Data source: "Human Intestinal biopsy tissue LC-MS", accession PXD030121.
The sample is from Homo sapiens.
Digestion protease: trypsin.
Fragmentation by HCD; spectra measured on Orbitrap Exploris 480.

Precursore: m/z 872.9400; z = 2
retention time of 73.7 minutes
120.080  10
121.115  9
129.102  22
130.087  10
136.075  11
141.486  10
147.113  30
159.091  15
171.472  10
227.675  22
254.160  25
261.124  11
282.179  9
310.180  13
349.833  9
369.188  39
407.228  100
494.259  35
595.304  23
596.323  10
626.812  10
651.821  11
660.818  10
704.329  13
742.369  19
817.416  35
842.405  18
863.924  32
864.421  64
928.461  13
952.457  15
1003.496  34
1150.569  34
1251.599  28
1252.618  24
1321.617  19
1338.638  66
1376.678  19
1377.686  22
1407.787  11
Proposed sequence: RPDTSFLWFTSPYK
Match probability: 99%
Not ruled out: none
Chemical formula: C84H117N19O22 | Mass error: +1.9 ppm | Matched intensity: 82% | Bonds covered: 10 of 13 | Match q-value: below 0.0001 | Taxon: Homo sapiens
Assignments:
147.11	y1
310.18	y2
407.23	y3
494.26	y4
595.30	y5
742.37	y6
928.46	y7
1376.68	y11
254.16	b2
369.19	b3
704.33	b6
817.42	b7
1003.50	b8
1150.57	b9
1251.60	b10
1338.64	b11
129.10	y1-H2O
130.09	y1-NH3
1321.62	b11-NH3
660.82	b11-H2O++
863.92	precursor-H2O++
864.42	precursor-NH3++
261.12	internal PY
120.08	immonium F
136.08	immonium Y
159.09	immonium W
1377.69	y11 13C